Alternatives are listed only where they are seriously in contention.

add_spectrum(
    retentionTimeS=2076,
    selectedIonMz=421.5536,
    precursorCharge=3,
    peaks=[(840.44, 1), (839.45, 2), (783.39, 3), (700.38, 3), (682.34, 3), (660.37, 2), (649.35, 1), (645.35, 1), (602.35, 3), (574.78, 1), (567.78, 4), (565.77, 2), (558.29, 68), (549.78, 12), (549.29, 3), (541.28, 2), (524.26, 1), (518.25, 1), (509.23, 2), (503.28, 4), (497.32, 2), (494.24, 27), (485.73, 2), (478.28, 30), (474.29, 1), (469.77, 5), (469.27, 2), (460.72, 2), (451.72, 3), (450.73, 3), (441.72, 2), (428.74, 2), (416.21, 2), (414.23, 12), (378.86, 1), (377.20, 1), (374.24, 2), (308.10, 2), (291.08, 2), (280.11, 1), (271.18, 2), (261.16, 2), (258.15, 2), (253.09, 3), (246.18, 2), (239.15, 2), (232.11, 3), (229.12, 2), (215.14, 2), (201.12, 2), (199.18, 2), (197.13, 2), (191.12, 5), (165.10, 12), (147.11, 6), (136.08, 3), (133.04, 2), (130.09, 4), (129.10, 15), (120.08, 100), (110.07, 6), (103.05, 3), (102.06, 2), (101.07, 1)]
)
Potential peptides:
* FC(+57.02)VRYFRSK: 0.99
Modifications: carbamidomethylation on C2 | Chemical formula: C58H87N17O13S | Bonds covered: 5 of 8 | From protein: Zinc finger protein 462 (ZNF462, Q96JM2) | Protein positions: 112-120 | Residues the ladder does not order: Y5-S8
Ions assigned: 147.11 y(1), 700.38 y(5), 428.74 y(6)²⁺, 478.28 y(7)²⁺, 558.29 y(8)²⁺, 308.10 b(2), 129.10 y(1)-H2O, 130.09 y(1)-NH3, 839.45 y(6)-NH3, 469.27 y(7)-H2O²⁺, 469.77 y(7)-NH3²⁺, 549.29 y(8)-H2O²⁺, 549.78 y(8)-NH3²⁺, 280.11 a(2), 416.21 C(+57.02)VR internal, 120.08 immonium F, 133.04 immonium C(cam), 136.08 immonium Y

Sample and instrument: Derived from Homo sapiens. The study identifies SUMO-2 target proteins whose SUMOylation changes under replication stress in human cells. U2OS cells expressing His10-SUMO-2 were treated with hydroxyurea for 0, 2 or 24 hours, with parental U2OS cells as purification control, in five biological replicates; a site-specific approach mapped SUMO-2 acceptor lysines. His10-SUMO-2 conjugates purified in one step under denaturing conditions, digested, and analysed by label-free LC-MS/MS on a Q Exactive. Experimental condition: strain: U2OS; treatment: hydroxyurea; time: 24 h; extract: His10-SUMO-2 conjugate purification (denaturing). The peptides result from digestion with trypsin. Ions fragmented via HCD.